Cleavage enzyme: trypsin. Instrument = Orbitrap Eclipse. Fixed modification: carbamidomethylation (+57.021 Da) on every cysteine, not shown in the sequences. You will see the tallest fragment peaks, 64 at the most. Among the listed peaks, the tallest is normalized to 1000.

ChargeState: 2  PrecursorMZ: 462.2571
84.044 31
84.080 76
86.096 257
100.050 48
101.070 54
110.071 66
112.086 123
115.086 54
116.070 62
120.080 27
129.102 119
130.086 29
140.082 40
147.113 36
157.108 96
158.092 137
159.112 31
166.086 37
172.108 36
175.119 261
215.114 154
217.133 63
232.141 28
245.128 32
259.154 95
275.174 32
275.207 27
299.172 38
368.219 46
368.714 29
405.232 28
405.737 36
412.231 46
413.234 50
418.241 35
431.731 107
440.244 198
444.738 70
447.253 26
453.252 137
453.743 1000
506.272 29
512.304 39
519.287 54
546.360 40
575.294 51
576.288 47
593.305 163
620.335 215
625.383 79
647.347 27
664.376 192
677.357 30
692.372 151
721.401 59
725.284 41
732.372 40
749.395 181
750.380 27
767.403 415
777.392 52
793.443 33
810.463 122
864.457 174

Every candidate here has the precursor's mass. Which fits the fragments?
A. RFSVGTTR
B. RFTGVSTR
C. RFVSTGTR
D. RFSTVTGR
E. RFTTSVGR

E, peptide RFTTSVGR.

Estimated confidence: high
Explained peaks: y1 = 175.119; y2 = 232.141; y4 = 418.241; y5 = 519.287; y6 = 620.335; y7 = 767.403; b4 = 506.272; b5 = 593.305; b6 = 692.372; b7 = 749.395; y1-18 = 157.108; y1-17 = 158.092; y2-17 = 215.114; y7-17 = 750.380; b4-17^2 = 245.128; b5-18 = 575.294; b7-17 = 732.372; a6 = 664.376; a7 = 721.401; prec-18^2 = 453.252; prec-17^2 = 453.743; Imm-R-17 = 112.086; Imm-F = 120.080